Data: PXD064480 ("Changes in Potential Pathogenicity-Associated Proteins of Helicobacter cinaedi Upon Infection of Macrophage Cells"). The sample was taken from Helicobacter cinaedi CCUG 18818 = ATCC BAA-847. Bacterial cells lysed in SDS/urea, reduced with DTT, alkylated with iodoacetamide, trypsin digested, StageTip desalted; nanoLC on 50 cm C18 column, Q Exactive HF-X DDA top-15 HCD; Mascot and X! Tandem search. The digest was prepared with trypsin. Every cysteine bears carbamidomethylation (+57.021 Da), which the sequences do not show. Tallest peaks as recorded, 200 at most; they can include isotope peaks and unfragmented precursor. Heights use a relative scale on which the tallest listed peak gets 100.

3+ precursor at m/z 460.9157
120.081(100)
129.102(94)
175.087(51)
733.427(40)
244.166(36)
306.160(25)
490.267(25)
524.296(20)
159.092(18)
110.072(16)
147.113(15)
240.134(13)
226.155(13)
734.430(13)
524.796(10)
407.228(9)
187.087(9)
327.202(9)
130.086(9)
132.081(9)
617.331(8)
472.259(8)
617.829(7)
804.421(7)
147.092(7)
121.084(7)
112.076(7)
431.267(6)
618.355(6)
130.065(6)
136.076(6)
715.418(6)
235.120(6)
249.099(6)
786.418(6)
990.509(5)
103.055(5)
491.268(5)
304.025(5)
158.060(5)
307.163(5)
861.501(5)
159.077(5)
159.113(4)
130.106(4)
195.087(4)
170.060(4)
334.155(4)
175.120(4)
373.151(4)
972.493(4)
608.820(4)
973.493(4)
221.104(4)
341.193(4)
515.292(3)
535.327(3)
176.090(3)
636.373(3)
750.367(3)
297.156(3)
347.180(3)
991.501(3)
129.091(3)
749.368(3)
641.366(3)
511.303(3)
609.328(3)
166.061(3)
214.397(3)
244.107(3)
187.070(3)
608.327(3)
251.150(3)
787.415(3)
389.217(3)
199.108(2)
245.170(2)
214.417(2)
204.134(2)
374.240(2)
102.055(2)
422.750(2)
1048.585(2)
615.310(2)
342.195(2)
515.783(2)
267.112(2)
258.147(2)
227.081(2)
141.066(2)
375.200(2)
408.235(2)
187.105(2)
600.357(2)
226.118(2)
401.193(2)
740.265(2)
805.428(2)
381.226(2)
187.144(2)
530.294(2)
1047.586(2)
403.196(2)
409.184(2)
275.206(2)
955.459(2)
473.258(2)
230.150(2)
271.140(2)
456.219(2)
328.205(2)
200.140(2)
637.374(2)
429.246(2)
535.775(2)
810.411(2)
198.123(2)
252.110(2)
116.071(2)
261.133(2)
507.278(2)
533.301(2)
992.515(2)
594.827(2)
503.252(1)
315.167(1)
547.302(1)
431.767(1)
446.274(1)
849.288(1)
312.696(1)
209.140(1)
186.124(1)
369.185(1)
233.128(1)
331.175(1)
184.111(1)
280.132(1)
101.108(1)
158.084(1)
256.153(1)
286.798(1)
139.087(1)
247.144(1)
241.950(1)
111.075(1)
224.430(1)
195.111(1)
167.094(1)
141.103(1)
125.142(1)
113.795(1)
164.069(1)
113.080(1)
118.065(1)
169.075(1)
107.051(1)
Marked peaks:
101.108	immonium K
102.055	immonium E
120.081	immonium F
121.084	immonium F M+1
129.102	y1-H2O
130.086	y1-NH3
130.106	y1-H2O M+1
136.076	immonium Y
147.113	y1
159.077	int GE-CO
159.092	immonium W
187.070	int GE
199.108	int PT
226.155	y2-H2O
230.150	int TK
240.134	int EK-H2O
244.107	int WG
244.166	y2
245.170	y2 M+1
258.147	int EK
297.156	int GEK-H2O
306.160	a2
307.163	a2 M+1
315.167	int GEK
327.202	int KPT
328.205	int KPT M+1
334.155	b2
373.151	int WGE
389.217	y3-H2O
407.228	y3
408.235	y3 M+1
422.750	y7-NH3++
431.267	y7++
431.767	y7++ M+1
490.267	int PTKY
491.268	int PTKY M+1
515.292	y9-H2O++
515.783	y9-NH3++
524.296	y9++
524.796	y9++ M+1
535.327	y4
608.327	y10-H2O++
608.820	b10-H2O++
617.331	y10++
617.829	y10++ M+1
618.355	y5-H2O
636.373	y5
637.374	y5 M+1
715.418	y6-H2O
733.427	y6
734.430	y6 M+1
1047.586	y9
1048.585	y9 M+1
Candidates:
  FWGEKPTKYPK [99%]
Modifications: none
Molecular formula: C68H97N15O16
Intensity explained: 63%
Bonds covered: 9 of 10
Observed mass: 1379.725 Da
Order not shown by the fragments: G3-E4